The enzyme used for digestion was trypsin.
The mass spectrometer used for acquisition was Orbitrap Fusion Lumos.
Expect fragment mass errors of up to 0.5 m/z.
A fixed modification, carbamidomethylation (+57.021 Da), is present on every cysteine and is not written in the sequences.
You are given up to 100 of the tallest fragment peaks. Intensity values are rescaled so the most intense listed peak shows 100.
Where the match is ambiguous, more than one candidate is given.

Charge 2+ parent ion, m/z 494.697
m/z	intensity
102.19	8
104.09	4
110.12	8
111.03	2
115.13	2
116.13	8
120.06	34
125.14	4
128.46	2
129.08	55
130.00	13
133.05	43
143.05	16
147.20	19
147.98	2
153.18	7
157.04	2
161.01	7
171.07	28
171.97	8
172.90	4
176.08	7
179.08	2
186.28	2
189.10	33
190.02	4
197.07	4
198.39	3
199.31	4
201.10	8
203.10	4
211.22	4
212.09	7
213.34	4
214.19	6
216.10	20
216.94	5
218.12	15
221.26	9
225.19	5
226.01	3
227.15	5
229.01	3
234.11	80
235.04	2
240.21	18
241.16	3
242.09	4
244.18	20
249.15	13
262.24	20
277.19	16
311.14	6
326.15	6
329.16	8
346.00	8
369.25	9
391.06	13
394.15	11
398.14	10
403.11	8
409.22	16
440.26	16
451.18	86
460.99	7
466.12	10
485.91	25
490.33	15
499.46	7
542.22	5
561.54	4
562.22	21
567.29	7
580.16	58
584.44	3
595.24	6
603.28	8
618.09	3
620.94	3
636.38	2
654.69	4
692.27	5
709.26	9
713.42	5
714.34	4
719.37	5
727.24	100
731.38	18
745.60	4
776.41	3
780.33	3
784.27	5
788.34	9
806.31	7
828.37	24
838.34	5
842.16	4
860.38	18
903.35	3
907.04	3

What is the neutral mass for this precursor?
Taking the proton mass 1.00728 off the m/z and then multiplying by 2 gives 987.379 Da.

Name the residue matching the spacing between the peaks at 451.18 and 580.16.
They sit 128.98 apart, and that matches glutamate (E) (residue mass 129.04).

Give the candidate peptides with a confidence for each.
CTFEGCSK
Confidence in the match: very high
Alternative assignments: none in contention

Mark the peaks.
147.20 [y1], 394.15 [y3], 451.18 [y4], 580.16 [y5], 727.24 [y6], 828.37 [y7], 262.24 [b2], 409.22 [b3], 595.24 [b5], 842.16 [b7], 129.08 [y1-H2O], 216.10 [y2-H2O], 562.22 [y5-H2O], 709.26 [y6-H2O], 244.18 [b2-H2O], 391.06 [b3-H2O], 133.05 [a1], 234.11 [y2 or a2], 485.91 [p-H2O++], 120.06 [immonium F]